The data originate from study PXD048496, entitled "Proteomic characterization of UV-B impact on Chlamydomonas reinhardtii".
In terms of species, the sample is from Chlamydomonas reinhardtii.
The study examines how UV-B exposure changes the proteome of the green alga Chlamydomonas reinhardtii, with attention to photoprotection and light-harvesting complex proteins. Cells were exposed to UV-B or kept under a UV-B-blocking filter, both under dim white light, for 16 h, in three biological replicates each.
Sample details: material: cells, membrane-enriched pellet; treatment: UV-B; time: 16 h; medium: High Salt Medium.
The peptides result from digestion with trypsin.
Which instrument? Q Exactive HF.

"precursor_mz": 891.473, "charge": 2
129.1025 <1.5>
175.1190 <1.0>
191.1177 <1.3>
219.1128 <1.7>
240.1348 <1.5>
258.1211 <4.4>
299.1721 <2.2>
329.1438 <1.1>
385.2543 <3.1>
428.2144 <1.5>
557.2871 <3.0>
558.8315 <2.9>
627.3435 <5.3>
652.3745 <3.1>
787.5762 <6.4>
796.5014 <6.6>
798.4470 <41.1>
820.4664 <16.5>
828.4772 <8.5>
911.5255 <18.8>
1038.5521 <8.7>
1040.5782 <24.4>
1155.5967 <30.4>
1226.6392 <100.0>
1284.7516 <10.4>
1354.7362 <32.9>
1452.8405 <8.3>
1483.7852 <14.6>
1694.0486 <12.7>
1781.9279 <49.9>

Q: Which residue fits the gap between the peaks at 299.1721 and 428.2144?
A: Difference 129.0423, in line with glutamate (E) (residue mass 129.0426).

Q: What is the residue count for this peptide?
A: It has 16 residues.

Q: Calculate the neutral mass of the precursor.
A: In daltons, 1780.931, from (m/z − 1.00728) × 2.

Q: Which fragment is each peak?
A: 175.12 [y1], 299.17 [b3], 329.14 [int. AQE], 385.25 [y3], 428.21 [b4], 627.34 [b6], 798.45 [y7], 911.53 [y8], 1040.58 [y9], 1155.60 [y10], 1226.64 [y11], 1354.74 [y12], 1483.79 [y13]

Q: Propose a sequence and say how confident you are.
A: VAQEKADELPTTNPIR
Match confidence: 99%
Could also be: none in contention

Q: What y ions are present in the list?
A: y1, y3, y7, y8, y9, y10, y11, y12 and y13.

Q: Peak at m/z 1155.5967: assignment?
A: The peak at m/z 1155.5967 is the ion y10, which here means the last 10 residues (DELPTTNPIR), charge 1+.

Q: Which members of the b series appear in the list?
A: b3, b4 and b6.

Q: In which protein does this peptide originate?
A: 14-3-3-like protein (erb14, Q7X7A7), residues 159 to 174.